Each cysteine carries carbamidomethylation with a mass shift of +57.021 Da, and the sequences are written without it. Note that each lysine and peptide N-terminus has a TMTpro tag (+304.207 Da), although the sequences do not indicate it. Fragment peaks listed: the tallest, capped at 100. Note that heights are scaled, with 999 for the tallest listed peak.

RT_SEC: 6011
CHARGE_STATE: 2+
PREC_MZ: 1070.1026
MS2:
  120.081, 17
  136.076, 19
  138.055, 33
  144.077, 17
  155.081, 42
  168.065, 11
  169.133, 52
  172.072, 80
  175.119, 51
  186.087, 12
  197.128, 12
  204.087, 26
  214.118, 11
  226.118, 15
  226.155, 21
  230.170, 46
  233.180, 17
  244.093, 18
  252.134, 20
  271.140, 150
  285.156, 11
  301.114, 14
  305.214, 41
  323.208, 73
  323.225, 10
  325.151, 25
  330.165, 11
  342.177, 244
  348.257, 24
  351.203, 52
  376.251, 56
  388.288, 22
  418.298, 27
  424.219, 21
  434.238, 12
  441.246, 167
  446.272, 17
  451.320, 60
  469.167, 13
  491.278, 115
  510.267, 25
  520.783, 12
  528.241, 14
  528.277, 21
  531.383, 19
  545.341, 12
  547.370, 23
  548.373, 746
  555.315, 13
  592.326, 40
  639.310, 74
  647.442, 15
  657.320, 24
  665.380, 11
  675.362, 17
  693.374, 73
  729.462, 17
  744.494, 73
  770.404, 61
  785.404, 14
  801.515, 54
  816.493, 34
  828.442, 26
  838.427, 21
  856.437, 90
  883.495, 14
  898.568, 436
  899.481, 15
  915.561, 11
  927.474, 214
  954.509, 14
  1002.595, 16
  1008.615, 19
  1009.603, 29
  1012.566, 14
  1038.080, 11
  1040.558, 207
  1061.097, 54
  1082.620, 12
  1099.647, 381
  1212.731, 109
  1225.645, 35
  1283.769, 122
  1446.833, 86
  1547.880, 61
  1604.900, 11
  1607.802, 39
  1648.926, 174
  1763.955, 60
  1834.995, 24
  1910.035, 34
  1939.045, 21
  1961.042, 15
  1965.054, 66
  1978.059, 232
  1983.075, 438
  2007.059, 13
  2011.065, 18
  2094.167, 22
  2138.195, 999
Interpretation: ADTTYALPSVSALVSALR - very high
Formula: C89[13C]7H160N22[15N]2O30 | Precursor error: -0.1 ppm | Matched intensity: 31% | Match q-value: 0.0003 | Observed mass: 2138.191 Da
Fragment matches:
* 136.076 = imm(Y)
* 175.119 = y1+
* 305.214 = tag ion
* 348.257 = a1+
* 376.251 = b1+
* 446.272 = y4+
* 491.278 = b2+
* 545.341 = y5+
* 555.315 = int(PSVSAL)
* 592.326 = b3+
* 665.380 = a4+
* 675.362 = b4-H2O+
* 693.374 = b4+
* 729.462 = y7+
* 816.493 = y8+
* 828.442 = a5+
* 838.427 = b5-H2O+
* 856.437 = b5+
* 899.481 = a6+
* 915.561 = y9+
* 927.474 = b6+
* 1002.595 = y10+
* 1012.566 = a7+
* 1040.558 = b7+
* 1061.097 = precursor-H2O++
* 1082.620 = y11-NH3+
* 1099.647 = y11+
* 1212.731 = y12+
* 1283.769 = y13+
* 1446.833 = y14+
* 1547.880 = y15+
* 1648.926 = y16+
* 1763.955 = y17+

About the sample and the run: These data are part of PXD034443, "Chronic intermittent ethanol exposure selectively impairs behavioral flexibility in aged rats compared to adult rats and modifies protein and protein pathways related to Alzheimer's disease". The sample material stems from Rattus norvegicus. Sample details: material: hippocampus; time: young adult (8 weeks old at start); tmt mix: ethanol gavage and water gavage rats; fraction: 15. Protein cleavage by trypsin. Which instrument? Q Exactive HF.